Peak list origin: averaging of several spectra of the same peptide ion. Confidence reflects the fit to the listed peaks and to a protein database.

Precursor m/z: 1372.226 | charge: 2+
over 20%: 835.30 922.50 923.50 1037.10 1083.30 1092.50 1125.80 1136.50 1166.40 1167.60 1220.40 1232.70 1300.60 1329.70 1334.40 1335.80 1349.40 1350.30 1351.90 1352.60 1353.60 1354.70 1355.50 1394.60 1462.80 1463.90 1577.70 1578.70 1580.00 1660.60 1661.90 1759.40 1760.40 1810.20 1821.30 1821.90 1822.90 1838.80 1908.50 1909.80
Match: IFLVSPITIVHEIDEDSPLYDLSK
Estimated probability: 0.90
Molecular formula: C127H199N27O40
Calculated mass: 2742.4368 Da
Bonds covered: 11 of 23
From protein: Inward rectifier potassium channel 2 (Kcnj2, Q64273)
Peak identities: 835.30: y7+, 922.50: y8+ +S, 1037.10: y9+ +D, 1166.40: y10+ +E, 1394.60: y12+ +ID, 1660.60: y14+ +HE, 1759.40: y15+ +V, 1092.50: y19++, 1136.50: y20++ +S, 1220.40: b11+, 1462.80: b13+ +EI, 1577.70: b14+ +D, 1821.90: b16+ +ED, 923.50: y8+ iso1, 1167.60: y10+ iso1, 1760.40: y15+ iso1, 1822.90: b16+ iso1

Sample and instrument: The material is from Rattus norvegicus. The peptide ions were fragmented by CID. Fragment masses are of low resolution, good to about 0.5 m/z.